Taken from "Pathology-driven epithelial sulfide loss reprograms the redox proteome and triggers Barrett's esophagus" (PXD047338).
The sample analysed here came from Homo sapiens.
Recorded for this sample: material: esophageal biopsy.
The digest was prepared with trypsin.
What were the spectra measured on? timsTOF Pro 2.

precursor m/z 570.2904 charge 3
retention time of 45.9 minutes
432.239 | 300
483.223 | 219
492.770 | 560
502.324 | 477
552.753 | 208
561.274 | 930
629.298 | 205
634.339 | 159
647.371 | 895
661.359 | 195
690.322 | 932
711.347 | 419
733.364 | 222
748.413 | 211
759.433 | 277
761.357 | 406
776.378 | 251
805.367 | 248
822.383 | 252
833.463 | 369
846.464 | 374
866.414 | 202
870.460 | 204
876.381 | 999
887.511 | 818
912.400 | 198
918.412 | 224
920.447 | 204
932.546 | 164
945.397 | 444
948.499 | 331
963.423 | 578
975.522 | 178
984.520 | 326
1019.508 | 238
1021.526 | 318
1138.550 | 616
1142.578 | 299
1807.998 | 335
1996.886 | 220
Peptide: RFQEEADSVSQTLAK [very strong]
Monoisotopic mass: 1707.8428 Da
Error: +3.9 ppm
Explained intensity: 43%
Bond coverage: 7 of 14
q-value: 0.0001
Protein: Envoplakin (EVPL, Q92817)
Location: 337-351
Neutral mass: 1707.849 Da
Residues whose order the peaks leave open: R1-Q3, S10-K15
What each peak is: 876.381 b7+ | 690.322 b5+ | 561.274 b4+ | 647.371 y6+ | 963.423 b8+ | 945.397 b8-H2O+ | 761.357 b6+ | 833.463 y8+ | 948.499 y9+ | 432.239 b3+ | 733.364 a6+